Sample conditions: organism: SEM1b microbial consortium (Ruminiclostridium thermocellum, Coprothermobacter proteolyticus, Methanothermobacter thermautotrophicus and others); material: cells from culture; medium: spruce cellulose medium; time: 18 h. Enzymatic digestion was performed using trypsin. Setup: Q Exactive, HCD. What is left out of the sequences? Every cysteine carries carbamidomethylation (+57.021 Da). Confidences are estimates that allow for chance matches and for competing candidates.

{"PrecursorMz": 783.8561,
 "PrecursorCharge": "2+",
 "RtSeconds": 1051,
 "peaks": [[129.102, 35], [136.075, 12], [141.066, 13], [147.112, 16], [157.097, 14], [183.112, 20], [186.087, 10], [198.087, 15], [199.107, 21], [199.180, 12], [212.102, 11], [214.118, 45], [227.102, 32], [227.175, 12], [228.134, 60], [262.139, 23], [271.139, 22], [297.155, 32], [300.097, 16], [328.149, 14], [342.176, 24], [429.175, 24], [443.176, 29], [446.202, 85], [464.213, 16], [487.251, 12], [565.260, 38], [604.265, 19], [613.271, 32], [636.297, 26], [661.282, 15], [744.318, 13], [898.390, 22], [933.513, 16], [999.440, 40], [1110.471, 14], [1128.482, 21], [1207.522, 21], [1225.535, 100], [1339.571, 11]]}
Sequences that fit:
1. AGVNPETDFATW[Oxidation]DK	90%
Mods: oxidation on W12; Monoisotopic mass: 1565.6998 Da; Explained intensity: 79%; Bond coverage: 10 of 13; Protein's organism: Acetivibrio thermocellus; Precursor neutral mass: 1565.698 Da
Peaks accounted for: 1225.535 [y10]; 446.202 [y3-H2O]; 228.134 [b3]; 214.118 [int VN]; 999.440 [y8]; 565.260 [y4]; 129.102 [y1-H2O]; 613.271 [y10^2+]; 227.102 [int PE]; 443.176 [int PETD]; 636.297 [y5]; 342.176 [b4]; 262.139 [y2]; 271.139 [int GVN]; 898.390 [y7]; 1128.482 [y9]; 1207.522 [y10-H2O]; 199.107 [int PE-CO]; 604.265 [y10-H2O^2+]; 147.112 [y1]; 464.213 [y3]; 661.282 [y11-H2O^2+]; 328.149 [int PET]; 157.097 [int GV]; 1110.471 [y9-H2O]; 212.102 [int NP]; 1339.571 [y11]